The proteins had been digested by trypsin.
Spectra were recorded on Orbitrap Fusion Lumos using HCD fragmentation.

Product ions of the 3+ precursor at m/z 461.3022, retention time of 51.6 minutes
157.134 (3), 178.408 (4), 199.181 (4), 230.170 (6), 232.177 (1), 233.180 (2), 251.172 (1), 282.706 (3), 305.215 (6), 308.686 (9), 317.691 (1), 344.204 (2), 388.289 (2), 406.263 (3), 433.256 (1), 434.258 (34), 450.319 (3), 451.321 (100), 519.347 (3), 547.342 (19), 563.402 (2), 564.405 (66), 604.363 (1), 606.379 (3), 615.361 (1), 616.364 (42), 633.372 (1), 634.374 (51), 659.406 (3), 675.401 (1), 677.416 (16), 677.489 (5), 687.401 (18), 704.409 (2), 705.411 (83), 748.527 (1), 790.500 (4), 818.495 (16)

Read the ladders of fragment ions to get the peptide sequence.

Precursor record: m/z 461.3022 | charge 3+ | neutral mass 1380.885 Da.

y series read C-terminus first; origin at water plus a proton (19.018):
y1 451.321: +432.303 = K(+304.21)
y2 564.405: +113.084 = L/I
y3 677.489: +113.084 = L/I
y4 748.527: +71.038 = A
The gap from the last y ion to the whole peptide (MH+) is 633.37, which corresponds to a stretch that the mass alone does not identify

Reading the b ions from the N-terminus, with a proton (1.007) as the start:
b1 434.258: +433.251 = E with the terminal +304.21
b2 547.342: +113.084 = L/I
b3 634.374: +87.032 = S
b4 705.411: +71.037 = A
b5 818.495: +113.084 = L/I
How far from the last b ion to MH+ minus water? 545.39 = a gap that could be K(+304.21) + L/I

Peptide match (tmtpro)-EISAILK(tmtpro); calc. mass 1380.884 Da. The mass differences alone cannot distinguish L from I.

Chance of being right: 0.85
Not ruled out: (tmtpro)-ELSAILK(tmtpro) (0.15)
Fragment matches, taking the likeliest candidate: 282.706 [y2^2+], 305.215 [intact tag], 406.263 [a1], 434.258 [b1], 451.321 [y1], 519.347 [a2], 547.342 [b2], 564.405 [y2], 606.379 [a3], 616.364 [b3-18], 634.374 [b3], 677.416 [a4], 677.489 [y3], 687.401 [b4-18], 705.411 [b4], 748.527 [y4], 790.500 [a5], 818.495 [b5]